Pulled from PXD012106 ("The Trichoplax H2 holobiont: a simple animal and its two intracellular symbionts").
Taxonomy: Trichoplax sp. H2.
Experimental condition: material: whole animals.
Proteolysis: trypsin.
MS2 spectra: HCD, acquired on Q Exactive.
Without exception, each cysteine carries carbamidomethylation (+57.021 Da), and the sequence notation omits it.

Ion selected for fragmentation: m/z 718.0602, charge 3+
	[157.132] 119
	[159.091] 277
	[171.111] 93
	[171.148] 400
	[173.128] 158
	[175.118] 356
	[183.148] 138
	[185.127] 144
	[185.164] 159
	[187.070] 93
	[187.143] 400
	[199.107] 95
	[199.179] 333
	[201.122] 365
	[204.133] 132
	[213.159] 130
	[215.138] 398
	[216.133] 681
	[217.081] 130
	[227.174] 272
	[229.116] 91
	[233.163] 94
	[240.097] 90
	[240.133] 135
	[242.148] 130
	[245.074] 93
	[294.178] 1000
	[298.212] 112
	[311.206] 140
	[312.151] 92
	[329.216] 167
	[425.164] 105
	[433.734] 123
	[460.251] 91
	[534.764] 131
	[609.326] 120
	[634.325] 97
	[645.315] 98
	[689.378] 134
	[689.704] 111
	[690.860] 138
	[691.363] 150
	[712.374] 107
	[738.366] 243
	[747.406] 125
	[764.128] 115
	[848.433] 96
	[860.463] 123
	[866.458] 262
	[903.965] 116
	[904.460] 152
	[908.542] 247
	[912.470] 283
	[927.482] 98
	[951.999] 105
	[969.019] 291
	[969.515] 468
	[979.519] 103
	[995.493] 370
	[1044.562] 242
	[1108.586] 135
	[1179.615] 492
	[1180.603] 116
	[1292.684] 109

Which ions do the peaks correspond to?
{"294.178": "y2", "216.133": "b2", "1179.615": "y10", "969.515": "y16(2+) iso1", "995.493": "y8", "969.019": "y16(2+)", "912.470": "y15(2+)", "866.458": "y7", "738.366": "y6", "1044.562": "b9", "329.216": "b3", "904.460": "y15-17(2+) iso1", "311.206": "b3-18", "1108.586": "y9", "433.734": "y7(2+)", "860.463": "b7", "609.326": "y5", "903.965": "y15-17(2+)", "298.212": "internal LAL", "1292.684": "y11", "712.374": "prec-17(3+)", "848.433": "y14(2+)", "199.107": "b2-17", "460.251": "internal QFLA"}

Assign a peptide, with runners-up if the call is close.
#1 SKLQQQFLALEKEVSEFK, 0.99

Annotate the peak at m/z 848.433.
The m/z 848.433 peak is y14(2+), meaning the last 14 residues (QQFLALEKEVSEFK), charge 2+.